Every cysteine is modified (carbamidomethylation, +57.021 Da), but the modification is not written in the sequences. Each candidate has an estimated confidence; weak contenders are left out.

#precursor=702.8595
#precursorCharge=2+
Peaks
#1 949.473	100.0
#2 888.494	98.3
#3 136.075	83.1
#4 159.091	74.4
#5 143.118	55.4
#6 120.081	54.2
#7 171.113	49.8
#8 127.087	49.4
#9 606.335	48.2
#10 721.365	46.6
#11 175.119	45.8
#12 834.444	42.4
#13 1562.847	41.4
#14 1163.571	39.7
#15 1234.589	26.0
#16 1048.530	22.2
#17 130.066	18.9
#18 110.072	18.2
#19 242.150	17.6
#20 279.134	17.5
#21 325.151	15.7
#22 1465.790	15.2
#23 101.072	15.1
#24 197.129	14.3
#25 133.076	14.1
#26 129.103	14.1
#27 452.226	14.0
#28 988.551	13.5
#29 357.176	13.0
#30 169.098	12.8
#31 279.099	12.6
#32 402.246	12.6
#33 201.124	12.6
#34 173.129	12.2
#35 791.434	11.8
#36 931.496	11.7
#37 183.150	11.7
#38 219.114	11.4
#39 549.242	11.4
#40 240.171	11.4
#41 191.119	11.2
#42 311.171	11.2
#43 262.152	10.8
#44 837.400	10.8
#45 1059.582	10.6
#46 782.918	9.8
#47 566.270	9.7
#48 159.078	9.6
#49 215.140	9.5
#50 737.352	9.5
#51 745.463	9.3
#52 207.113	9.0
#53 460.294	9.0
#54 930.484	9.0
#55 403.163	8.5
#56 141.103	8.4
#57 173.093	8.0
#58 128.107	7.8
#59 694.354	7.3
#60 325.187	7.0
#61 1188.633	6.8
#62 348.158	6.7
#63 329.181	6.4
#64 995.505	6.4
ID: GLADVDLDGFGGLR (confident, 99%)
Monoisotopic mass: 1403.7045 Da
Intensity explained: 41%
Backbone bonds with an ion: 9 of 13
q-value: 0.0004
Stretches of unproven order: G1-L2, G9-F10, G11-L13
Peak assignments:
mz,ion
949.473,y9
143.118,a2
120.081,Imm-F
171.113,b2
606.335,y6
721.365,y7
175.119,y1
834.444,y8
1163.571,y11
1234.589,y12
1048.530,y10
242.150,b3
357.176,b4
402.246,y4
694.354,prec-NH3++
329.181,a4

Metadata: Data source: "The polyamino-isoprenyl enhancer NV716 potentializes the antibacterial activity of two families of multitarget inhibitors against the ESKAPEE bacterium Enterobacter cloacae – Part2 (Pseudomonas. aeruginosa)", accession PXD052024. The material is from Pseudomonas aeruginosa BWHPSA046. Sample conditions: strain: PAO1; material: total cell lysate; extract: streptavidin enrichment of desthiobiotin-clicked proteins. Protease for the digest: trypsin. Instrument = Q Exactive Plus. Fragments with a clear isotope pattern were recalculated as singly charged ions.